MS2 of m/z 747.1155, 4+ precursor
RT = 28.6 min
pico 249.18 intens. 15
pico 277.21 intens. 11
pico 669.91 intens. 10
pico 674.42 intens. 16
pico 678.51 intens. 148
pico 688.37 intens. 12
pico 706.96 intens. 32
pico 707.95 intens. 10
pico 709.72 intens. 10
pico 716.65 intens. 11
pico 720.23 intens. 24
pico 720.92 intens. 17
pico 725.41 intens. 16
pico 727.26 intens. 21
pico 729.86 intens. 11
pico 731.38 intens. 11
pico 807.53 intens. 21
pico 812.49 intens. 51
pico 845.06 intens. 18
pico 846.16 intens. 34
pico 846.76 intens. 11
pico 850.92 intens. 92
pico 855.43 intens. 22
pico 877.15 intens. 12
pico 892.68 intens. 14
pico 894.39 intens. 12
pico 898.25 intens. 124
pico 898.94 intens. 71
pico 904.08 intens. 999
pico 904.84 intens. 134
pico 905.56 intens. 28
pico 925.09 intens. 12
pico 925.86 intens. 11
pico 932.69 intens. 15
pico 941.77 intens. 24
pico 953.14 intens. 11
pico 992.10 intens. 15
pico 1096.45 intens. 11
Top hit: YIC[+57.0215]ENQDSISSKLKEC[+57.0215]C[+71.0371]EKPLLEK 0.35
Assigned peaks: y22^3 or b22^3 (904.08); y21^3 (850.92); y20^3 (807.53)

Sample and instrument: Taxon: Staphylococcus aureus. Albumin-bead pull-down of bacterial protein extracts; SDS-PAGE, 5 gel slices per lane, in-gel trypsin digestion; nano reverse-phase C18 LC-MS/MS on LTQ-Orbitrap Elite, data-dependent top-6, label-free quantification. Conditions of this sample: genotype: wild type; treatment: albumin bait; extract: albumin pull-down. The enzyme used for digestion was trypsin. The fragmentation method was CID, and the measurements were made on LTQ Orbitrap Elite. MS2 resolution: low (0.5 m/z tolerance).